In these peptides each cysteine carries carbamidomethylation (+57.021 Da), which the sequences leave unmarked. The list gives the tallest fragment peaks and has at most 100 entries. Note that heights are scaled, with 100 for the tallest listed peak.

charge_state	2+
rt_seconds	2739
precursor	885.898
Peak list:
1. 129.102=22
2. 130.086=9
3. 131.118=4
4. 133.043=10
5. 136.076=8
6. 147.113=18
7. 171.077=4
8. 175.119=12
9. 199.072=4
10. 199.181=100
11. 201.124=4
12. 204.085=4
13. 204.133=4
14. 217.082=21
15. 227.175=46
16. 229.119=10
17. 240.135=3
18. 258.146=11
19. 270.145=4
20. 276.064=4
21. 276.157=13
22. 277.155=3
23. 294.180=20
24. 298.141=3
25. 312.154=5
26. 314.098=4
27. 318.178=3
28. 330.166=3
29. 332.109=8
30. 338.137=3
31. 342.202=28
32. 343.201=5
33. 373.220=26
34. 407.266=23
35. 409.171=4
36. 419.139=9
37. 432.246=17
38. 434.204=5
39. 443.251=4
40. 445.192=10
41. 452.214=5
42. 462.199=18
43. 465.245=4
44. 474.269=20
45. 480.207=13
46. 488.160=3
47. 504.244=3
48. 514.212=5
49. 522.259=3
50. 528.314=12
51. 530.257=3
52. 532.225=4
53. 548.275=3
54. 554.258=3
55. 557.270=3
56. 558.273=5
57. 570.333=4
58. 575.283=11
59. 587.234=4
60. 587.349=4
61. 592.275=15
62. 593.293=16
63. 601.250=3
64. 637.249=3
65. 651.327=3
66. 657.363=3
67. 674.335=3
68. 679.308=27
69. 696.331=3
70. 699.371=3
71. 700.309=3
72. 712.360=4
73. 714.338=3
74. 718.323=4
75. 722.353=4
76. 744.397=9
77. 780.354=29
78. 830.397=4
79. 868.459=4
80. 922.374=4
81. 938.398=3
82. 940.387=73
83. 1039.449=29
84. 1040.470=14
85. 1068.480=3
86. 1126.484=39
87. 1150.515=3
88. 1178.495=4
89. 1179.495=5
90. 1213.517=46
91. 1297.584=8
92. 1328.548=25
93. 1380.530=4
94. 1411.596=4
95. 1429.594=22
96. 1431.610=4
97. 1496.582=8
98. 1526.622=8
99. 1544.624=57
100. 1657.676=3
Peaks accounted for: {"129.102": "y1-H2O", "130.086": "y1-NH3", "133.043": "Imm-C(cam)", "147.113": "y1", "199.072": "int(DT-H2O)", "199.181": "a2", "201.124": "int(LD-CO)", "217.082": "int(DT)", "227.175": "b2", "229.119": "int(LD)", "258.146": "y2-H2O", "276.157": "y2", "312.154": "int(LDT-H2O)", "314.098": "int(DTD-H2O)", "330.166": "int(LDT)", "332.109": "int(DTD)", "342.202": "b3", "419.139": "int(DTDS)", "432.246": "y4", "443.251": "b4", "445.192": "int(LDTD)", "558.273": "b5", "592.275": "y5", "679.308": "y6", "780.354": "y7", "922.374": "y8-H2O", "940.387": "y8", "1039.449": "y9", "1126.484": "y10", "1213.517": "y11", "1328.548": "y12", "1429.594": "y13", "1526.622": "y14-H2O", "1544.624": "y14"}
Assignment: ILDTDSSVCTSCGVEK [near certain, 99%]
Molecular formula: C70H119N19O30S2
Matched intensity: 64%
Protein: High cysteine membrane protein Group 2 (GL50803_0016721, A0A644FB39)
Organism: Giardia intestinalis
Neutral mass: 1769.781 Da
Specificity: one end was not made by the enzyme
Stretches of unproven order: G13-V14

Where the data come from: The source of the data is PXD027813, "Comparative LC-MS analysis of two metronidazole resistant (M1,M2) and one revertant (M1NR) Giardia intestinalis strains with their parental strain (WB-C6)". The sample was obtained from Giardia lamblia ATCC 50803. Sample conditions: material: trophozoite cells; medium: TYI-S-33; strain: WB-C6; genotype: parental, metronidazole sensitive. The peptides come from proteins digested with trypsin. Precursors were fragmented using HCD; instrument: Q Exactive Plus.